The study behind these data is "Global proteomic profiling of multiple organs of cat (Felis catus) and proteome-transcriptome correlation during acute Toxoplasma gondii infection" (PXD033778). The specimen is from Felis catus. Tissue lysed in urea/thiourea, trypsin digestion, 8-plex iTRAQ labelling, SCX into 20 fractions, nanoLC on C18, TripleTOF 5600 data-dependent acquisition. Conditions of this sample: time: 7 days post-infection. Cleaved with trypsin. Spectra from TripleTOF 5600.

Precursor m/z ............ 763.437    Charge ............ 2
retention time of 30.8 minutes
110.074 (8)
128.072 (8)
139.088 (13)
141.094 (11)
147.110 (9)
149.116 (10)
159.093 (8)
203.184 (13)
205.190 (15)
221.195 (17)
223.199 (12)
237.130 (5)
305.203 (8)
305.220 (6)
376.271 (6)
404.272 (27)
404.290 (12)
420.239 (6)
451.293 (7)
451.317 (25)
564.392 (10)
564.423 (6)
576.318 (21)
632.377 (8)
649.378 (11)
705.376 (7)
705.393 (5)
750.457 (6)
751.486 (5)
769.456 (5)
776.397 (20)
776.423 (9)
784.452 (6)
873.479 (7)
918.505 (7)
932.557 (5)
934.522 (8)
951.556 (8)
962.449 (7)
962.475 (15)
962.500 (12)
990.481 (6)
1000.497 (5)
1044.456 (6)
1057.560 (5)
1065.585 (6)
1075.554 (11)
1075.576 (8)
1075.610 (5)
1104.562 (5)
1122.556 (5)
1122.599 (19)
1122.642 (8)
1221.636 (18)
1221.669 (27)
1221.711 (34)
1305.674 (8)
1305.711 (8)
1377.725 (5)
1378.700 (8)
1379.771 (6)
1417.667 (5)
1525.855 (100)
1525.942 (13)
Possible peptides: {"[+304.2054]-VGDEAWIK[+304.2054]": 0.99}
Molecular formula: C56[13C]14H112N16[15N]2O19 | Monoisotopic mass: 1524.8762 Da | Intensity explained: 20% | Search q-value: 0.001 | Protein: Titin (TTN, A0ABI8A553) | Position in protein: 22857-22864 | Observed mass: 1524.859 Da
Annotated peaks: immonium W at 159.093; y1 at 451.317; y2 at 564.392; b3 at 576.318; b4 at 705.376; b5 at 776.397; y5-18 at 932.557; b6 at 962.500; b7-18 at 1057.560; y6 at 1065.585; b7 at 1075.576; y7 at 1122.599